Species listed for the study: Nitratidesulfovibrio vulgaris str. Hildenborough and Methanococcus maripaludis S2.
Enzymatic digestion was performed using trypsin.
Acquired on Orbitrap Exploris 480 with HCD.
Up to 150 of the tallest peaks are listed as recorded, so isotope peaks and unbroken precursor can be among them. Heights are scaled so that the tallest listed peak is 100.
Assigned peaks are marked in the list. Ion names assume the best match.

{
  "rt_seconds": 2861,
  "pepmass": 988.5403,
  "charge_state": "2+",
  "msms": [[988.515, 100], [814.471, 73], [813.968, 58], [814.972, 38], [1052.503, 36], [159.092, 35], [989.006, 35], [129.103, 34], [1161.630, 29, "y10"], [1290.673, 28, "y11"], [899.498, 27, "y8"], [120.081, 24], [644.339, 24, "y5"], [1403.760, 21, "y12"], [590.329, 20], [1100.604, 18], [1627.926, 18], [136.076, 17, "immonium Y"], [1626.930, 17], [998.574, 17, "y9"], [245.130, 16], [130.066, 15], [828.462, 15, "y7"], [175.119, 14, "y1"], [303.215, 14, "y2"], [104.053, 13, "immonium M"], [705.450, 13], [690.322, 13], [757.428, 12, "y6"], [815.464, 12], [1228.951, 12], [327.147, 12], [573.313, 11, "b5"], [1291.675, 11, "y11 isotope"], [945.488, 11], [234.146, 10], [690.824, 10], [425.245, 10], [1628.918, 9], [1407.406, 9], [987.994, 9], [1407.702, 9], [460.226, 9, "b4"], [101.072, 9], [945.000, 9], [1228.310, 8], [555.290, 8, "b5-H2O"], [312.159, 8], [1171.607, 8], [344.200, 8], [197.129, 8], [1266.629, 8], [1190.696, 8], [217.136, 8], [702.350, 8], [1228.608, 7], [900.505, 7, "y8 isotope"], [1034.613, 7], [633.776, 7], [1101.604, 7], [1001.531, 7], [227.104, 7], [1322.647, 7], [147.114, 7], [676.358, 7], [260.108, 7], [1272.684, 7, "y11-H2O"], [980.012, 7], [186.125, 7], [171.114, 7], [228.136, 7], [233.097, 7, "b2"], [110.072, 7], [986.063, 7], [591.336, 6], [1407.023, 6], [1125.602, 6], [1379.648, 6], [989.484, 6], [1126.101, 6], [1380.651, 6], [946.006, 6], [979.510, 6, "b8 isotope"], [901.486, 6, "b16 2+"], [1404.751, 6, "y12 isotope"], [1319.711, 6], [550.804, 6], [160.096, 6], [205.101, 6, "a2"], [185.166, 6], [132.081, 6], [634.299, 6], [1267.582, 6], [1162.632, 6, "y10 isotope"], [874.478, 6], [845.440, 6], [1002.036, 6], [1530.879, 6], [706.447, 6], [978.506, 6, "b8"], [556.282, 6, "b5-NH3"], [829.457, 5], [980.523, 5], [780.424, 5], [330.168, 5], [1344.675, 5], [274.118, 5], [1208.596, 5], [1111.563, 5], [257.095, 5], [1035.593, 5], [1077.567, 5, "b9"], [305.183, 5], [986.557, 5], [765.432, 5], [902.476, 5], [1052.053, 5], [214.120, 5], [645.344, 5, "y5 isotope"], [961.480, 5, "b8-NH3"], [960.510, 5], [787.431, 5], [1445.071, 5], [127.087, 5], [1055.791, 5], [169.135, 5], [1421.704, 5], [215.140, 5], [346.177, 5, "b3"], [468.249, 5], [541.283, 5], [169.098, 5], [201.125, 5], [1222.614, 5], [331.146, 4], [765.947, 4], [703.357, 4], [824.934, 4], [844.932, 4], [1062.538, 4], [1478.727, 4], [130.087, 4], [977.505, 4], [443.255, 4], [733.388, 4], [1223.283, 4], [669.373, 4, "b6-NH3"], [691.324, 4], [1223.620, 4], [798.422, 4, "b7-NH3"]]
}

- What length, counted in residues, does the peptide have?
  Residue count: 17.

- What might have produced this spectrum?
  TMLNLLEYVAALPEDKR
ID confidence: almost certain

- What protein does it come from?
  Replication-associated recombination protein A (DVU_1686, Q72BF0, Nitratidesulfovibrio vulgaris), residues 182 to 198.

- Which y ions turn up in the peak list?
  y1, y2, y5, y6, y7, y8, y9, y10, y11 and y12.